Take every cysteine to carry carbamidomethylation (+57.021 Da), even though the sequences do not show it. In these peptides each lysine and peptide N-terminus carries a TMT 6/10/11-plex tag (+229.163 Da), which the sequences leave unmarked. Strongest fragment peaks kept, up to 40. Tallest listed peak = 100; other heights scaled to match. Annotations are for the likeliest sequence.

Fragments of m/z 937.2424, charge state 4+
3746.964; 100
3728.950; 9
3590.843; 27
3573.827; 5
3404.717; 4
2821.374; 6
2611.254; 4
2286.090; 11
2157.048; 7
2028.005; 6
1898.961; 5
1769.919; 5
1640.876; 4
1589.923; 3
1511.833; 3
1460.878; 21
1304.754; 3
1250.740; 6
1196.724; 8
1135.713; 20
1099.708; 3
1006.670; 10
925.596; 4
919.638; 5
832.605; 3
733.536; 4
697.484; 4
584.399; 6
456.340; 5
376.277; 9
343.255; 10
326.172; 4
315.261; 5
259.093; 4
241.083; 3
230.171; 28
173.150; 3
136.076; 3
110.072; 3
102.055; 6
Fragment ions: 376.277 y1 +K, 733.536 y2 +K, 832.605 y3 +V, 919.638 y4 +S, 1006.670 y5 +S, 1135.713 y6 +E, 1250.740 y7 +D, 1460.878 y9 +PL, 1589.923 y10 +E, 2821.374 y20, 343.255 b1 +L, 456.340 b2 +L, 584.399 b3 +Q, 697.484 b4 +I, 925.596 b6 +ID, 1196.724 b8 +RD, 1511.833 b11 +GEE, 1640.876 b12 +E, 1769.919 b13 +E, 1898.961 b14 +E, 2028.005 b15 +E, 2157.048 b16 +E, 2286.090 b17 +E, 2611.254 b20 +PLD, 315.261 a1, 241.083 int(EE-H2O), 259.093 int(EE), 326.172 int(PLD), 102.055 imm E, 230.171 cleaved tag
Match: LLQIIDRDGEEEEEEEEPLDESSVKK - very strong, 99%
PTMs: only the fixed ones
Calculated monoisotopic mass: 3744.9402 Da
Mass error: +0.1 ppm
Share of listed intensity explained: 58%
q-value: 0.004
Organism: Homo sapiens
Stretches of unproven order: I5-D6, R7-D8, G9-E11, P18-L19

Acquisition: Organism of origin: Homo sapiens. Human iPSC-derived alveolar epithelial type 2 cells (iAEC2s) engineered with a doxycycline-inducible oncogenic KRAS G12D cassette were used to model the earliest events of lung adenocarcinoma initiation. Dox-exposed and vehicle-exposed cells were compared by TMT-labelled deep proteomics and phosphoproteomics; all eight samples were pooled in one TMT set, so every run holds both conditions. Sample details: strain: iPSC line with NKX2-1 GFP and SFTPC tdTomato reporters; material: iPSC-derived alveolar epithelial type 2 cells; genotype: doxycycline-inducible KRAS G12D in AAVS1; extract: whole proteome; tmt mix: doxycycline vs vehicle. Digestion of the proteins employed trypsin. The spectra were recorded on Q Exactive HF-X. Where isotope peaks gave a fragment's charge, it was converted to its singly charged m/z.